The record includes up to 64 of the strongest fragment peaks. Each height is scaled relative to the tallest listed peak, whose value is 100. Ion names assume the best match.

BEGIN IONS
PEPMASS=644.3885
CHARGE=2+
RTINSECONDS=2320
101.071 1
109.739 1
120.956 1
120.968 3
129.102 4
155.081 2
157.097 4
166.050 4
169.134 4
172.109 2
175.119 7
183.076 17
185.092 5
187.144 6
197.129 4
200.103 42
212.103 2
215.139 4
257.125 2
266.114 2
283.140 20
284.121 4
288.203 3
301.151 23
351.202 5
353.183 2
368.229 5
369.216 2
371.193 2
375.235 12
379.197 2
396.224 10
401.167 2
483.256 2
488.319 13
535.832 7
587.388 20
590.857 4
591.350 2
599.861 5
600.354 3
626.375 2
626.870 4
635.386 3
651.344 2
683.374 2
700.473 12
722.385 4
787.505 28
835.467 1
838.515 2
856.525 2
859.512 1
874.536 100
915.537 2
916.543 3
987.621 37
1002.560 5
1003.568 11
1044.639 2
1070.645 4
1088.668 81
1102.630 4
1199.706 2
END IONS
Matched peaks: 175.119 (y1 +R) | 288.203 (y2 +I) | 375.235 (y3 +S) | 488.319 (y4 +L) | 587.388 (y5 +V) | 700.473 (y6 +L) | 787.505 (y7 +S) | 874.536 (y8 +S) | 987.621 (y9 +I) | 1088.668 (y10 +T) | 200.103 (b2 +AQ) | 301.151 (b3 +T) | 856.525 (y8-H2O) | 535.832 (y10-H2O++) | 1199.706 (y11-NH3) | 599.861 (y11-H2O++) | 600.354 (y11-NH3++) | 183.076 (b2-NH3) | 283.140 (b3-H2O) | 284.121 (b3-NH3) | 396.224 (b4-H2O) | 483.256 (b5-H2O) | 683.374 (b7-H2O) | 172.109 (a2) | 635.386 (p-H2O++) | 187.144 (TI-CO internal) | 197.129 (TI-H2O internal) | 215.139 (TI internal) | 101.071 (imm. Q)
Top hit: AQTISSLVLSIR, probability 99%
PTMs: none
Mass error: +5.2 ppm
Intensity explained: 81%
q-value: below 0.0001
Organism: Cellulophaga lytica
Neutral mass: 1286.762 Da
Stretches of unproven order: A1-Q2

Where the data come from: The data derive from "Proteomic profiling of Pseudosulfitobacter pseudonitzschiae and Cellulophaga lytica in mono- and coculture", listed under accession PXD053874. The study covers Cellulophaga lytica and Pseudosulfitobacter pseudonitzschiae. Sample conditions: material: cells from agar colonies; medium: RMAR agar (1.2% agar). Digestion protease: trypsin. For these measurements the instrument was Orbitrap Exploris 480 and fragmentation was done by HCD.